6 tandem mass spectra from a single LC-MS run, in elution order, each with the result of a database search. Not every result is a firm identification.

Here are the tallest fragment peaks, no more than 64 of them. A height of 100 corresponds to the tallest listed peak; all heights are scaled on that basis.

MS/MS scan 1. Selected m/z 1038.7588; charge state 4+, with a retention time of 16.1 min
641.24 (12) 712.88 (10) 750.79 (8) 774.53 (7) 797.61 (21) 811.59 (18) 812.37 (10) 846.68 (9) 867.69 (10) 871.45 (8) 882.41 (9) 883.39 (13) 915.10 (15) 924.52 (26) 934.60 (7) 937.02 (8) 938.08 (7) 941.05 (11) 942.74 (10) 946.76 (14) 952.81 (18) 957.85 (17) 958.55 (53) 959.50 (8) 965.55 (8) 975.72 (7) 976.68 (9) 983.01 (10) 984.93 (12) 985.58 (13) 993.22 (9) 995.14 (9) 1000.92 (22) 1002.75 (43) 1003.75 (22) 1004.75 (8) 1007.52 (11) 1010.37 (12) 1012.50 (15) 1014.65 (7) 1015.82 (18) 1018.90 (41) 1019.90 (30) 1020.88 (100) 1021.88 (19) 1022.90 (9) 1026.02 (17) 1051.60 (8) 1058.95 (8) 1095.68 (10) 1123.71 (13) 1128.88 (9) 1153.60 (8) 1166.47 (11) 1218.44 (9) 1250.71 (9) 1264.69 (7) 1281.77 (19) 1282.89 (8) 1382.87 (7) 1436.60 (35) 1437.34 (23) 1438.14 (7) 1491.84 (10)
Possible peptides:
* QQQQQQQQQQPQQQQQQQQQPQQQKPQQAPGTGTR, probability 50%
Observed mass: 4151.006 Da
Fragment ions:
b5+: 641.24
y21+++: 797.61
y15++: 811.59
b8-H2O+: 1007.52
y10+: 1012.50
b9+: 1153.60
b10-NH3+: 1264.69
y25++: 1436.60

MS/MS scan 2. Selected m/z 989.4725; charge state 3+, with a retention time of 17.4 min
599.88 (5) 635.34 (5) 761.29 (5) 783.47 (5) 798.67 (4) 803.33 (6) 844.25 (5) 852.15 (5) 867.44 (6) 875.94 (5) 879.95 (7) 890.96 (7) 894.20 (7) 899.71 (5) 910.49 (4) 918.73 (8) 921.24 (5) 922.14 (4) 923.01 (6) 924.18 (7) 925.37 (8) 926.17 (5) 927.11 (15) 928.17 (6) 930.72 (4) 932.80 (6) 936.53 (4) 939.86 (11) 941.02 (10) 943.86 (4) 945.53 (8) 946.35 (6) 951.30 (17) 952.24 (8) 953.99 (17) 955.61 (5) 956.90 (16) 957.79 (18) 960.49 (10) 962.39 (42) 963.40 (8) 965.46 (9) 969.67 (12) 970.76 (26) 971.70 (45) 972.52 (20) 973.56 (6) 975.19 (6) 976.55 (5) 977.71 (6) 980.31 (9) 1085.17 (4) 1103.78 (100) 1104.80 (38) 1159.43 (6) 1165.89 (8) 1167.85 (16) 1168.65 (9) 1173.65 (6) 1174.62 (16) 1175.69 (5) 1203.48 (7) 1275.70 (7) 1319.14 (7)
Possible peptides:
* NSESGSAQPQQQQQQAAAATRPGSAPSQR, probability 90%
Precursor mass error: -1.0 ppm; Intensity explained: 20%; Cleavages seen: 4 of 28; Taxon: Chlamydomonas reinhardtii; Observed mass: 2965.396 Da
Fragment ions:
b8+: 761.29
y18++: 927.11
y9+: 955.61
y21++: 1103.78
y22++: 1167.85

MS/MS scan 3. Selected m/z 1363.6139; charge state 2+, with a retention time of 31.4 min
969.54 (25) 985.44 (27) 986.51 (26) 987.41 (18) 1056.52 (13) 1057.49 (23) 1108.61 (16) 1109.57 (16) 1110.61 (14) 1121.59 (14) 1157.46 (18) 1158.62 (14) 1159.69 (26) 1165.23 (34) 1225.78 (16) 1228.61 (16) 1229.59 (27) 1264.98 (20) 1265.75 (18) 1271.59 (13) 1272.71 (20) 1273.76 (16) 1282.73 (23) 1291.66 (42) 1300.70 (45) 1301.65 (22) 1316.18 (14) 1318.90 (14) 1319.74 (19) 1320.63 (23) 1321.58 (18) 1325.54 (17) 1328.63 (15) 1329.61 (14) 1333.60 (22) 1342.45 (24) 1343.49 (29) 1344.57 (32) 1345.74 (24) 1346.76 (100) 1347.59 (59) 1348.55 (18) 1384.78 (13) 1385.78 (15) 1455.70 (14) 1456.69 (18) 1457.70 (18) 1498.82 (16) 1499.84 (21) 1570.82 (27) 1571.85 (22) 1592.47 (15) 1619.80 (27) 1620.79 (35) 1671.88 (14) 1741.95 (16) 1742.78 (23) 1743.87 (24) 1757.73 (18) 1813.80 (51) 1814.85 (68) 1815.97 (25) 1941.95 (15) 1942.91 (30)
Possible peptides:
* AQAETGEVKGHYLNATAGTC[+57.0215]EEMMK, probability 90%
Precursor mass error: -0.5 ppm; Intensity explained: 14%; Cleavages seen: 7 of 24; Taxon: Chlamydomonas reinhardtii; Observed mass: 2725.213 Da
Fragment ions:
y8+: 985.44
y9+: 1056.52
b11+: 1108.61
y10+: 1157.46
y10+ 13C: 1158.62
y11+ or y22++: 1228.61
b12+: 1271.59
y12-NH3+: 1325.54
y12+: 1342.45
b13+: 1384.78
y13+: 1455.70
b14+: 1498.82
b17+: 1741.95

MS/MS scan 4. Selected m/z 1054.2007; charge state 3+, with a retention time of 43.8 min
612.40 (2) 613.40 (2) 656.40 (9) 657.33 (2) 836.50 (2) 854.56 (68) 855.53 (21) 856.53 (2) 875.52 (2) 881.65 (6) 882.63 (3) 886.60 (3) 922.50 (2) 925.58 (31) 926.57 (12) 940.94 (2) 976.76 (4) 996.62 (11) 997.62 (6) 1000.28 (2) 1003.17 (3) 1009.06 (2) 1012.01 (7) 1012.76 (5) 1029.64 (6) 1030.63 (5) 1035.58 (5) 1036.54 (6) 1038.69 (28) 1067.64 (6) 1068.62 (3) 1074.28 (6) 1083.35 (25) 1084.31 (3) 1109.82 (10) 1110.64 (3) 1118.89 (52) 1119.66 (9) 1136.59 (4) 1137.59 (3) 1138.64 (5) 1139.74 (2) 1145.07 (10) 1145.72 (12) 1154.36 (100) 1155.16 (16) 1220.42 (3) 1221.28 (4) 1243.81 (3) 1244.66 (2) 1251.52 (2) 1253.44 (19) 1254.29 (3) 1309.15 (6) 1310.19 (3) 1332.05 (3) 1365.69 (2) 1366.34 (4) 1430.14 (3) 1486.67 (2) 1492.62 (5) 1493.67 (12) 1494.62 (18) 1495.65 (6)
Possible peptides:
* SDEMVVRPPPSAAAATGTAAAAAAAAPTPQQQR, probability 90%
Precursor mass error: +2.3 ppm; Intensity explained: 70%; Cleavages seen: 8 of 32; Taxon: Chlamydomonas reinhardtii; Observed mass: 3159.580 Da
Fragment ions:
y5+: 656.40
y5+ 13C: 657.33
y7-H2O+: 836.50
y7+: 854.56
y7+ 13C: 855.53
y8+: 925.58
y8+ 13C: 926.57
b21++: 976.76
y9+: 996.62
y9+ 13C: 997.62
b23-H2O++: 1038.69
y10+: 1067.64
y10+ 13C: 1068.62
b24++: 1083.35
b25-H2O++: 1109.82
b25++: 1118.89
y11+: 1138.64
y11+ 13C: 1139.74
b26-H2O++: 1145.07
b26++: 1154.36
b28++: 1253.44
b32++: 1493.67

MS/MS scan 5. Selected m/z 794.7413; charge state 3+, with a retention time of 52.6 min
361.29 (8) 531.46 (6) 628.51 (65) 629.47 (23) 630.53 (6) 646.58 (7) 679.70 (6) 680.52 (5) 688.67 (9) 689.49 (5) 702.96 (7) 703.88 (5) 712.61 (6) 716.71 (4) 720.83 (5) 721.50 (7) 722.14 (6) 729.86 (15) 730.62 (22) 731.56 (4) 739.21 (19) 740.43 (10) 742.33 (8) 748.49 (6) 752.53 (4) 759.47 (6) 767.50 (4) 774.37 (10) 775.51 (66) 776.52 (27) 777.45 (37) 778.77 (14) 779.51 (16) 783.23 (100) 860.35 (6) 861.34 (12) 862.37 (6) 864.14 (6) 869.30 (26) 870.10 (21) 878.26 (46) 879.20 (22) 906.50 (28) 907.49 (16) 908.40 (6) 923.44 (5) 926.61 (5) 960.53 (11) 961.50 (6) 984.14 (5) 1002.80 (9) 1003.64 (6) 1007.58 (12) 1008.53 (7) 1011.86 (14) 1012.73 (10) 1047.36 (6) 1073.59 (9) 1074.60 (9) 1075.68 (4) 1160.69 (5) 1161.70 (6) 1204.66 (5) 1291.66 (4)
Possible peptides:
* KDLYNNIVLSGGTTMFPGIADR, probability 99%
Precursor mass error: -1.2 ppm; Intensity explained: 48%; Cleavages seen: 10 of 21; Taxon: Chlamydomonas reinhardtii; Observed mass: 2381.202 Da
Fragment ions:
y3+: 361.29
y5+: 531.46
y6+: 628.51
y6+ 13C: 629.47
b13++: 688.67
b14-H2O++: 729.86
b14++: 739.21
b6+: 748.49
y7+: 775.51
y7+ 13C: 776.52
b16++: 878.26
y8+: 906.50
y8+ 13C: 907.49
b17++: 926.61
b8+: 960.53
b8+ 13C: 961.50
b19-H2O++: 1002.80
y9+: 1007.58
y9+ 13C: 1008.53
b19++: 1011.86
b9+: 1073.59
b10+: 1160.69
y12-H2O+: 1204.66
y13-H2O+: 1291.66

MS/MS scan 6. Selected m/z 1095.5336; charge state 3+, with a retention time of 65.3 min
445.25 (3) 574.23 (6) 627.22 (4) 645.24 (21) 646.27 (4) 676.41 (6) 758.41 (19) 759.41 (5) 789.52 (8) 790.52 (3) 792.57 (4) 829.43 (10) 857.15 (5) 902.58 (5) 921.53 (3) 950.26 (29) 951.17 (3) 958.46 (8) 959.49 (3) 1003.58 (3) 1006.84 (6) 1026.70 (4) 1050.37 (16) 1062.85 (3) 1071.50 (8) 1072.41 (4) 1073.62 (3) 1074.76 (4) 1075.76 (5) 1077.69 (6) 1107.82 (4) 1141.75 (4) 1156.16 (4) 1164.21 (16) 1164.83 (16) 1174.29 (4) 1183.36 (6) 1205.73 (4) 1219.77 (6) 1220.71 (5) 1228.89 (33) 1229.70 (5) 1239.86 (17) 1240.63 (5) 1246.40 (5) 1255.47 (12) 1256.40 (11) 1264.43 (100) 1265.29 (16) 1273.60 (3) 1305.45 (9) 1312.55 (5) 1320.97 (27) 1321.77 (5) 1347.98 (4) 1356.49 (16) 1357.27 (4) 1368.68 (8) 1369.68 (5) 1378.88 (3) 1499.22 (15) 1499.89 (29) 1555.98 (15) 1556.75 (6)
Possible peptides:
* [-17.0265]-QAFDEAIAELDSLGEESYKDSTLIM[+15.9949]QLLR, probability 99%
Precursor mass error: -0.5 ppm; Intensity explained: 71%; Cleavages seen: 21 of 28; Taxon: Chlamydomonas reinhardtii; Observed mass: 3283.579 Da
Fragment ions:
b4+: 445.25
b5+: 574.23
b6-H2O+: 627.22
b6+: 645.24
b6+ 13C: 646.27
y5+: 676.41
b7+: 758.41
b7+ 13C: 759.41
y6+: 789.52
y6+ 13C: 790.52
y13++: 792.57
b8+: 829.43
y14++: 857.15
y7+: 902.58
y15++: 921.53
y16++: 950.26
b9+: 958.46
b9+ 13C: 959.49
y8+: 1003.58
y18++: 1050.37
b10+: 1071.50
b10+ 13C: 1072.41
y19++: 1107.82
b21++: 1141.75
y20++: 1164.21
y10+: 1205.73
y21++: 1228.89
b23-H2O++: 1239.86
y22++: 1264.43
b12+: 1273.60
b24++: 1305.45
y23++: 1320.97
y24++: 1356.49
b13-H2O+: 1368.68
b25++: 1378.88
b27++: 1499.22
b28++: 1555.98

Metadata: Sample from Chlamydomonas reinhardtii. Recorded for this sample: run type: fraction series; material: whole cells; fraction: 50. Proteins were cut into peptides with trypsin. Ions fragmented via CID. Fragment tolerance: 0.5 m/z.